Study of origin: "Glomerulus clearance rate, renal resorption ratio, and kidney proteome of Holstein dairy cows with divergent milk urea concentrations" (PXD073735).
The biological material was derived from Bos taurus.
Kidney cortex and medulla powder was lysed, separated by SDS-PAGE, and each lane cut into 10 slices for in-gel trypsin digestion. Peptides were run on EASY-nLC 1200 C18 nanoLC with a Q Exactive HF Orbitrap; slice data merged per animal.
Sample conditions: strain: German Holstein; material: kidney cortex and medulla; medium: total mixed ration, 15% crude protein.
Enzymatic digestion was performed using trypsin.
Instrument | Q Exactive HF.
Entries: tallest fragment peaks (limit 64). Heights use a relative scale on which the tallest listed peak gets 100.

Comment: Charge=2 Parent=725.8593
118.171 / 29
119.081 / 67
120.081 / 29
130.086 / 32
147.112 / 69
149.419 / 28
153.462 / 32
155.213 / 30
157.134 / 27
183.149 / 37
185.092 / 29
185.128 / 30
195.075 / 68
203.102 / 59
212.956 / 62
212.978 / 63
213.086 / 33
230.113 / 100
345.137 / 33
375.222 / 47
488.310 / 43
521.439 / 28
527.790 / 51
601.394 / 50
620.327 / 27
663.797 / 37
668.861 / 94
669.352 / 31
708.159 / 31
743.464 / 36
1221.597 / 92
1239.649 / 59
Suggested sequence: TQDAM[Oxidation]EASLLVEK
Posterior probability: 0.99
Bonds covered: 6 of 12
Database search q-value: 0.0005
Marked peaks: y1 147.112, y3 375.222, y4 488.310, y5 601.394, y11 1221.597, b2 230.113, b3 345.137, y1-NH3 130.086, b2-NH3 213.086